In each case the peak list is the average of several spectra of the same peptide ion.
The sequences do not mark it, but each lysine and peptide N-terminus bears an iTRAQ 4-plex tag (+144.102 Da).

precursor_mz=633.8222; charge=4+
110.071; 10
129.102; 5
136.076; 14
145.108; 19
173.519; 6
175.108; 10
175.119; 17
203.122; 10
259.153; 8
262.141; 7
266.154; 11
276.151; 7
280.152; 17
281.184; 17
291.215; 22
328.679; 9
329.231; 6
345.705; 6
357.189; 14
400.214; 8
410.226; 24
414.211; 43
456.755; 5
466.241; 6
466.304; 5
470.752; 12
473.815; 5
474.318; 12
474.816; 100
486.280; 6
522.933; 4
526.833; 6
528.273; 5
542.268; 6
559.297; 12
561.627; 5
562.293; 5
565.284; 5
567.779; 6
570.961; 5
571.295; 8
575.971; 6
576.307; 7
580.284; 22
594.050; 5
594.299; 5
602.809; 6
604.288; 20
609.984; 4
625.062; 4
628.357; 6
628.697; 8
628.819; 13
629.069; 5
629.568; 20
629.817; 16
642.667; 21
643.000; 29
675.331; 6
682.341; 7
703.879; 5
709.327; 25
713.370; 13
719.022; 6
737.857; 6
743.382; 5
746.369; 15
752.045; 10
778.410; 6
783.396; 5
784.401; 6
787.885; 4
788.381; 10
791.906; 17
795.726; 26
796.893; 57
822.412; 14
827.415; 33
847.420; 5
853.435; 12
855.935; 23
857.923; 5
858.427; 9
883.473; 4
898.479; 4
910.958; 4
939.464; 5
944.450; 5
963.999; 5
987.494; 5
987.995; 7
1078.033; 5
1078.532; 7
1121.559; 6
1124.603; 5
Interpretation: REEPGNITQRQEQIENQYR
Confidence: confident, 99%
PTMs: only the fixed ones
Chemical formula: C102[13C]3H170N35[15N]O37
Backbone bonds with an ion: 14 of 18
Labelled peaks: imm Y = 136.076, intact tag = 145.108, y1+ = 175.119, b3++ = 280.152, b4++ = 328.679, b5++ = 357.189, b6++ = 414.211, y3+ = 466.241, b7++ = 470.752, b12+++ = 528.273, b3-NH3+ = 542.268, b3+ = 559.297, b13+++ = 570.961, b13+++ isotope = 571.295, y4+ = 580.284, y9++ = 604.288, precursor-NH3++++ = 629.568, precursor-NH3++++ isotope = 629.817, y10++ = 682.341, y5+ = 709.327, b5+ = 713.370, y11-NH3++ = 737.857, y11++ = 746.369, b12-NH3++ = 783.396, y12-H2O++ = 787.885, y12-NH3++ = 788.381, b12++ = 791.906, y12++ = 796.893, y6+ = 822.412, b6+ = 827.415, b13-NH3++ = 847.420, y13++ = 853.435, b13++ = 855.935, y16++ = 987.494, y16++ isotope = 987.995

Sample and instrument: The sample is from Plasmodium falciparum. Ion dissociation was performed by HCD.